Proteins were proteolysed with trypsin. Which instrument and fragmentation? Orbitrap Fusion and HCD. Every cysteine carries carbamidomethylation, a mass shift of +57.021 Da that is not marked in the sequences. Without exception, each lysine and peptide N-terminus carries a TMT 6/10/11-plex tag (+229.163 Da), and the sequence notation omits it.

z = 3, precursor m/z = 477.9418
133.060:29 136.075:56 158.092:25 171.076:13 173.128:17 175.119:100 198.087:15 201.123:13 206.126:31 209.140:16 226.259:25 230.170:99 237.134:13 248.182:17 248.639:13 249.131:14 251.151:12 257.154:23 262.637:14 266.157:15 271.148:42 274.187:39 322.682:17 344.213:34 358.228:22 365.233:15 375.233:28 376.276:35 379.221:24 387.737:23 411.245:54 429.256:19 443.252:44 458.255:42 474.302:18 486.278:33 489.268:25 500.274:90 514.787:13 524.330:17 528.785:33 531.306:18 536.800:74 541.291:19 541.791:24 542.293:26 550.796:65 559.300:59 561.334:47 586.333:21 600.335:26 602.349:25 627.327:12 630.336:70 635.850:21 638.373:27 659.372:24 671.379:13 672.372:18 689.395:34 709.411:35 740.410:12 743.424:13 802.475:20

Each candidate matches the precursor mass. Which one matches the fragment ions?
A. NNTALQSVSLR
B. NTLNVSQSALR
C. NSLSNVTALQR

NNTALQSVSLR, candidate A. Match counts for b and y ions: 11 for A, 2 for B and 2 for C.

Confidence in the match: 99%
Ions assigned: y(1) = 175.119, y(3) = 375.233, y(4) = 474.302, y(5) = 561.334, y(6) = 689.395, y(7) = 802.475, b(1) = 344.213, b(2) = 458.255, b(3) = 559.300, b(4) = 630.336, b(5) = 743.424, y(1)-NH3 = 158.092, y(6)-H2O = 671.379, y(6)-NH3 = 672.372, b(3)-H2O = 541.291, a(3) = 531.306, a(4) = 602.349, cleaved tag = 230.170